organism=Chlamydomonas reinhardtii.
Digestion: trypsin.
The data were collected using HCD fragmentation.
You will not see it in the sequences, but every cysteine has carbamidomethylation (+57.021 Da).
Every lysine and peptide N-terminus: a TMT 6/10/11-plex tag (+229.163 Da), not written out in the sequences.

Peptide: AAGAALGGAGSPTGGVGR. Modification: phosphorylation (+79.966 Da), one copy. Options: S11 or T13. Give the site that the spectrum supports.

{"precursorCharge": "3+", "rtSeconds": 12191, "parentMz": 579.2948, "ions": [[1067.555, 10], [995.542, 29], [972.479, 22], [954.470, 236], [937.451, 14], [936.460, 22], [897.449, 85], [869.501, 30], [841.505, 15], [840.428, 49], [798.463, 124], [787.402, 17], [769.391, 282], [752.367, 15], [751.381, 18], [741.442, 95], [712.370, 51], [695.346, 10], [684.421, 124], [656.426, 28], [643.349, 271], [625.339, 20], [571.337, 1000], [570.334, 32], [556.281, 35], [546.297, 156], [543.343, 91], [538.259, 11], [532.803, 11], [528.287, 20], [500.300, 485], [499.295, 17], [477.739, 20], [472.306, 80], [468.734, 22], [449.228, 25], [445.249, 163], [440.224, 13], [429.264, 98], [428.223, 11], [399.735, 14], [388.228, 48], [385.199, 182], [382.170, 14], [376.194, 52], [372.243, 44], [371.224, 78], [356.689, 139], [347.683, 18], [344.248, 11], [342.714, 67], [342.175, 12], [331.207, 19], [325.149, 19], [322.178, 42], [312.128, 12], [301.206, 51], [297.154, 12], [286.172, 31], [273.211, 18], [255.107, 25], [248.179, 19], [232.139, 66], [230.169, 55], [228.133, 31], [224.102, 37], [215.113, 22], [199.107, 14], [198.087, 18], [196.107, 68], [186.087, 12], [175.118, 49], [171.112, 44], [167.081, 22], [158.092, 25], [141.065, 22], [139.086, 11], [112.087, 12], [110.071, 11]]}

Assigned site S11: AAGAALGGAGS(ph)PTGGVGR. Ion evidence (y7^2+ at 322.178, y6 at 546.297 and y7 at 643.349) fits S11, not T13.

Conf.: 0.99
Peaks accounted for:
112.087  R-NH3 immonium
158.092  y1-NH3
171.112  internal LG
175.118  y1
186.087  internal GGA
199.107  internal PT
215.113  y2-NH3
228.133  internal LGG
230.169  cleaved tag
232.139  y2
273.211  a1
301.206  b1
322.178  y7^2+
331.207  y3
344.248  a2
356.689  y8-H3PO4^2+
372.243  b2
385.199  y9-H3PO4^2+
388.228  y4
428.223  y5-NH3
429.264  b3
445.249  y5
449.228  y11-H3PO4^2+
472.306  a4
477.739  y12-H3PO4^2+
500.300  b4
528.287  y6-H2O
543.343  a5
546.297  y6
571.337  b5
625.339  y7-H2O
643.349  y7
656.426  a6
684.421  b6
712.370  y8-H3PO4
741.442  b7
769.391  y9-H3PO4
798.463  b8
840.428  y10-H3PO4
841.505  a9
869.501  b9
897.449  y11-H3PO4
954.470  y12-H3PO4
995.542  b11-H3PO4
1067.555  y13-H3PO4